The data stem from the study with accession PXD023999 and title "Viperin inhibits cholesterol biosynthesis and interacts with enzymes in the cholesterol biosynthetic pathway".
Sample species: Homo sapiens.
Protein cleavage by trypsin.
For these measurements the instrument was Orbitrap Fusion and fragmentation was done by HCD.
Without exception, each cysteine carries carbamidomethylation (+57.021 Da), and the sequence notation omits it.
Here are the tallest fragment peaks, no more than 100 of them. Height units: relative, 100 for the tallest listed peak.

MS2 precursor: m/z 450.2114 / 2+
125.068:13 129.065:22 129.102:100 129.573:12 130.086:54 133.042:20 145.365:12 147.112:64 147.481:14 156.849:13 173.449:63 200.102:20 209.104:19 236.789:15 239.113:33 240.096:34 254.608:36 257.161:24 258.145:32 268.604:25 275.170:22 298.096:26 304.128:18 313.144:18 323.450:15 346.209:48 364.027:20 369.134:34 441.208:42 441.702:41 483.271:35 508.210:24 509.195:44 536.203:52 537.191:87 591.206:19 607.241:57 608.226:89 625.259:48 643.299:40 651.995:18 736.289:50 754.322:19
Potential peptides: {"QQCHAQK": "confident, 99%"}
Modified residues: only the fixed ones; Chemical formula: C35H58N14O12S; Mass error: +0.3 ppm; Matched intensity: 76%; Protein match: Carboxymethylenebutenolidase homolog (CMBL, Q96DG6); Residues: 119-125; Residues the ladder does not order: none
Fragment matches: 129.102 -> y(1)-H2O, 130.086 -> y(1)-NH3, 133.042 -> Imm-C(cam), 147.112 -> y(1), 200.102 -> internal-AQ, 209.104 -> internal-HA, 239.113 -> b(2)-H2O, 240.096 -> b(2)-NH3, 257.161 -> y(2)-H2O, 258.145 -> y(2)-NH3, 268.604 -> b(4)-H2O²⁺, 275.170 -> y(2), 298.096 -> internal-CH, 304.128 -> b(5)-H2O²⁺, 346.209 -> y(3), 369.134 -> internal-CHA, 441.208 -> prec-H2O²⁺, 441.702 -> prec-NH3²⁺, 483.271 -> y(4), 536.203 -> b(4)-H2O, 537.191 -> b(4)-NH3, 607.241 -> b(5)-H2O, 608.226 -> b(5)-NH3, 625.259 -> b(5), 643.299 -> y(5), 736.289 -> b(6)-NH3, 754.322 -> y(6)-NH3